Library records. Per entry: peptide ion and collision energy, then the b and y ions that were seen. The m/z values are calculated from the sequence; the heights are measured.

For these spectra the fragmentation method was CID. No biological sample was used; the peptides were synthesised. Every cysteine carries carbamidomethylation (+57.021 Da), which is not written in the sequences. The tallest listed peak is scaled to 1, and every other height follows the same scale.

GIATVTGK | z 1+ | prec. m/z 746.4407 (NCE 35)
-----
242.150;0.04 <b3>
305.182;1.00 <y3>
343.198;0.18 <b4>
404.250;0.38 <y4>
442.266;0.16 <b5>
505.298;0.60 <y5>
543.314;0.19 <b6>
576.335;0.65 <y6>
600.335;0.13 <b7>
689.419;0.01 <y7>
-----

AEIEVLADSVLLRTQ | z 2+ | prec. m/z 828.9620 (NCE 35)
-----
248.124;0.02 <y2>
404.225;0.15 <y3>
443.214;0.01 <b4>
517.309;0.09 <y4>
542.282;0.04 <b5>
630.393;0.06 <y5>
655.366;0.11 <b6>
705.404;1.00 <b13++>
726.403;0.06 <b7>
728.922;0.01 <y13++>
729.462;0.02 <y6>
755.927;0.43 <b14++>
816.494;0.01 <y7>
841.430;0.02 <b8>
928.462;0.03 <b9>
931.521;0.03 <y8>
1002.558;0.04 <y9>
1027.531;0.05 <b10>
1115.642;0.02 <y10>
1140.615;0.14 <b11>
1253.699;0.23 <b12>
1409.800;0.26 <b13>
1510.848;0.04 <b14>
-----

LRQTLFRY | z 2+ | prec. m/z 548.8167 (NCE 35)
-----
182.081;0.49 <y1>
270.192;0.23 <b2>
299.671;0.02 <y4++>
338.182;0.45 <y2>
350.195;0.05 <y5++>
380.229;0.03 <b6++>
398.251;0.05 <b3>
414.224;0.03 <y6++>
458.280;1.00 <b7++>
485.251;0.22 <y3>
492.275;0.14 <y7++>
499.299;0.14 <b4>
598.335;0.15 <y4>
612.383;0.34 <b5>
699.382;0.29 <y5>
759.451;0.43 <b6>
827.441;0.74 <y6>
915.552;0.18 <b7>
-----

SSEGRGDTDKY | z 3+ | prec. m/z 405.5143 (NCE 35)
-----
175.071;0.10 <b2>
182.081;0.02 <y1>
310.176;0.02 <y2>
345.146;0.02 <b7++>
456.215;0.22 <y8++>
517.237;0.02 <b5>
520.736;1.00 <y9++>
526.251;0.05 <y4>
564.252;0.17 <y10++>
-----

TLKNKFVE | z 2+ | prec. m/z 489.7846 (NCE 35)
-----
148.060;0.09 <y1>
215.139;0.33 <b2>
247.129;0.34 <y2>
343.234;0.04 <b3>
366.724;0.09 <b6++>
382.719;1.00 <y6++>
394.197;0.13 <y3>
416.258;0.96 <b7++>
439.261;0.26 <y7++>
457.277;0.14 <b4>
522.292;0.07 <y4>
585.372;0.17 <b5>
636.335;0.44 <y5>
732.440;0.22 <b6>
764.430;0.99 <y6>
831.509;0.29 <b7>
-----